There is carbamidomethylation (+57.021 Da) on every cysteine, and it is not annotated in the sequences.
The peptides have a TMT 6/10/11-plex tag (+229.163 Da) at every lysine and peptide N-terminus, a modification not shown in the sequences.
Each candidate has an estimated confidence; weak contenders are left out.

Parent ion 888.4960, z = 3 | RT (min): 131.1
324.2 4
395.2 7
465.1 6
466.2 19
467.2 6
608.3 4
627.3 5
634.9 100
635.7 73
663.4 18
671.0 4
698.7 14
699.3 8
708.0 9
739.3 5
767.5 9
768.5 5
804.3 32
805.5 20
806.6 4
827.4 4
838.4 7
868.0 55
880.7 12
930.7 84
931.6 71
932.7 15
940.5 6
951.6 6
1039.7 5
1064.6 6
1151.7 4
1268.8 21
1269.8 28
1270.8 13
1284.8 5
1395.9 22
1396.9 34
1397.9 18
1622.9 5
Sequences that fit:
  TIPLLYPPEAAPPGNVPDESK (tentative)
Observed mass: 2662.466 Da
Explained peaks:
y10^2+	634.9
b11^2+	698.7
b5	767.5
b5 isotope	768.5
y5	804.3
y5 isotope	805.5
b6 or b16^2+	930.7
y10	1268.8
b11	1395.9

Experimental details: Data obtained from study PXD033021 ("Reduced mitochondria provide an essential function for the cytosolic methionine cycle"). Taxonomy: Paratrimastix pyriformis. Sample details: material: cells; tmt channels: differential centrifugation subcellular fractions (LOPIT). Digestion was done with trypsin. The peptide ions were fragmented by CID; the mass spectrometer was Orbitrap Fusion. Fragment m/z values are accurate only to about 0.5.